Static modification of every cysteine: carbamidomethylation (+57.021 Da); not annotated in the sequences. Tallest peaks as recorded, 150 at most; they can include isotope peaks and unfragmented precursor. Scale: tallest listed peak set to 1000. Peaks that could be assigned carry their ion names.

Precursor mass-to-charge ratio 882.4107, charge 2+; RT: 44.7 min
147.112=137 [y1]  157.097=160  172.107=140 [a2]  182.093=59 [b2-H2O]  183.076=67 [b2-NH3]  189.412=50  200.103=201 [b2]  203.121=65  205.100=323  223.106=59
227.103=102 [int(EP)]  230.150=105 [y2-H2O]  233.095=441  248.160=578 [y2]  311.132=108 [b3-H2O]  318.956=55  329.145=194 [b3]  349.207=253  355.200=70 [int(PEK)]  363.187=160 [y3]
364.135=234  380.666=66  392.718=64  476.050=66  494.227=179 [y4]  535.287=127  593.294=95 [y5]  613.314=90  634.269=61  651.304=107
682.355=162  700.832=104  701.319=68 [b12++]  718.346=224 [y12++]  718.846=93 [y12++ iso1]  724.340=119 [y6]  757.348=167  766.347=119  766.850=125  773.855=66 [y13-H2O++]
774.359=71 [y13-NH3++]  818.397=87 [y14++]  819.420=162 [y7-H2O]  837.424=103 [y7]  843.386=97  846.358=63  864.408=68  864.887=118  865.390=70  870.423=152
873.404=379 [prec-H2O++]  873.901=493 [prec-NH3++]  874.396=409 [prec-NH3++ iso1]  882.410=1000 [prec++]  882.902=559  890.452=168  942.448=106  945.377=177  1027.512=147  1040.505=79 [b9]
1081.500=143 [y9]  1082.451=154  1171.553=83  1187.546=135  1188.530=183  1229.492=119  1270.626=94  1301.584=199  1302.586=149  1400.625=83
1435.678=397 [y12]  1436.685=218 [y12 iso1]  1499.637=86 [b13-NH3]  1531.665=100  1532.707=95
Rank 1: QAEPEKEDIMVMDTK
Match confidence: 99%
Elemental formula: C73H122N18O28S2; Calculated monoisotopic mass: 1762.8117 Da; Precursor mass error: -2.8 ppm; Bond coverage: 11 of 14; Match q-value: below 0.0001; Protein: Inositol 1,4,5-trisphosphate-gated calcium channel ITPR1 (ITPR1, Q14643); Protein positions: 967-981; Species: Homo sapiens; Residues whose order the peaks leave open: P4-K6, E7-D8
Likely interfering peptide: TMMVNCHAHFWTTK, 2+, precursor 882.39. Ions: b2 233.095, y3 349.207, b3 364.135, y4 535.287, y5 682.355, y7 890.452, b8 945.377, y8 1027.512, y9 1187.546, b10 1229.492, y10 1301.584

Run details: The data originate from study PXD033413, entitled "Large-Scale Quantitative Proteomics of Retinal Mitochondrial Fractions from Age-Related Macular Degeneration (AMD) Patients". The origin of the sample is Homo sapiens. The protease used was trypsin. Run on Orbitrap Fusion Lumos.